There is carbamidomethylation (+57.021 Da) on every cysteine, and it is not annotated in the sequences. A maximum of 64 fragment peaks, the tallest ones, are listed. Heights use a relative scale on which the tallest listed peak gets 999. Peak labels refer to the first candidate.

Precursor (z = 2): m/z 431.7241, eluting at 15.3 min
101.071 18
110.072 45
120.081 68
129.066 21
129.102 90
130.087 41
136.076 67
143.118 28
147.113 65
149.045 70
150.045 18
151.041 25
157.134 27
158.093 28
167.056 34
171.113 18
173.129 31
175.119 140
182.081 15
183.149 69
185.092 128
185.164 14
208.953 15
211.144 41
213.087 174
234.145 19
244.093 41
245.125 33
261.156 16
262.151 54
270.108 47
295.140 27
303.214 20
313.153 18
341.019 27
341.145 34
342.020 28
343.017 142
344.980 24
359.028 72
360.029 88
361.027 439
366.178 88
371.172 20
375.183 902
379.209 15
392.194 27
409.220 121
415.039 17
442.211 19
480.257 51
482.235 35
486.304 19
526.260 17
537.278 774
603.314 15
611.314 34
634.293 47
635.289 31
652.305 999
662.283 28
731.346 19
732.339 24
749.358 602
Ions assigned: y1 175.119, y2 262.151, y3 409.220, y4 480.257, y5 537.278, y6 652.305, y7 749.358, y7^2 375.183, b2 211.144, y1-NH3 158.093, y2-NH3 245.125, y3-NH3 392.194, y6-H2O 634.293, y7-H2O 731.346, y7-NH3 732.339, y7-H2O^2 366.178, a2 183.149, internal GA-CO 101.071, internal GA 129.066, internal PD-CO 185.092, internal PD 213.087, internal DGA 244.093, internal PDG 270.108, internal PDGA 341.145, immonium F 120.081
Hits: {"IPDGAFSR": 0.99}
Modified residues: none
Precursor error: -0.9 ppm
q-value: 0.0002
Precursor neutral mass: 861.434 Da
Order not shown by the fragments: none

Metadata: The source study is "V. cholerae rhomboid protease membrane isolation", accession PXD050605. The sample under study is from Vibrio cholerae O1 biovar El Tor str. N16961. Cells lysed by French Press, membranes pelleted by ultracentrifugation, SDS-PAGE gel cut into 10 bands, in-gel trypsin digestion, nanoLC-MS/MS on Orbitrap Fusion Lumos, data-dependent acquisition. The proteins had been digested by trypsin. Run on Orbitrap Fusion Lumos.